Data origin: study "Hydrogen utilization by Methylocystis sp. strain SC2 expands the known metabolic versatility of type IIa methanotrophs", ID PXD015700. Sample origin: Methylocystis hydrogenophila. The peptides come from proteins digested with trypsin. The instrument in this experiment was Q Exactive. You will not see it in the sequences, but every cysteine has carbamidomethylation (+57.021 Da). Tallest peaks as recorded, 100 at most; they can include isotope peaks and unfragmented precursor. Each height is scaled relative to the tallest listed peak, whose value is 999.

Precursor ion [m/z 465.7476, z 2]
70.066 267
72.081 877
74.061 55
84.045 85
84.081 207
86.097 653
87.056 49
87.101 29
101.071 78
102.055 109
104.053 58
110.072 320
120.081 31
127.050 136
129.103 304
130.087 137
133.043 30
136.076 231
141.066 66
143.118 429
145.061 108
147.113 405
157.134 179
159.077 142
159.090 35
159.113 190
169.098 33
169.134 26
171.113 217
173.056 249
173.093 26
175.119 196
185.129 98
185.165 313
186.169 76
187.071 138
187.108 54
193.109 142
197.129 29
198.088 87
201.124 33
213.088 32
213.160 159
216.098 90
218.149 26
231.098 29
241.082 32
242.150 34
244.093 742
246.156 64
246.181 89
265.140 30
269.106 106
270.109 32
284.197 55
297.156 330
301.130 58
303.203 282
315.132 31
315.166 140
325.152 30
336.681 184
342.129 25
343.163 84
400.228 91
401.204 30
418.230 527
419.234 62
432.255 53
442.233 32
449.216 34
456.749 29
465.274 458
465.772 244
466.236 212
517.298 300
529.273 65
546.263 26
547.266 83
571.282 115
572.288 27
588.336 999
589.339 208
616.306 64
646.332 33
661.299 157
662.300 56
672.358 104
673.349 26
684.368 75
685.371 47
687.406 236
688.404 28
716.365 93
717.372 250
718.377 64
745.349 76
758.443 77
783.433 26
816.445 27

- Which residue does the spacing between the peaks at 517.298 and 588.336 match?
  The spacing comes out at 71.038. That corresponds to alanine (A), residue mass 71.037.

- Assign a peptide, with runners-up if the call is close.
  GDAVAVDGVK
Posterior probability: 99%

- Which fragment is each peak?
  72.081  imm V
84.081  imm K-NH3
129.103  y1-H2O
130.087  y1-NH3
145.061  a2
147.113  y1
173.056  b2
216.098  a3
242.150  internal-AVA
244.093  b3
246.181  y2
303.203  y3
315.166  a4
325.152  b4-H2O
343.163  b4
401.204  y4-NH3
418.230  y4
419.234  y4 isotope
517.298  y5
588.336  y6
589.339  y6 isotope
687.406  y7
688.404  y7 isotope
758.443  y8

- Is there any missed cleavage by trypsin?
  No, none.

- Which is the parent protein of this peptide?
  Argininosuccinate synthase (argG, A0A3G8M568, Methylocystis rosea), residues 235 to 244.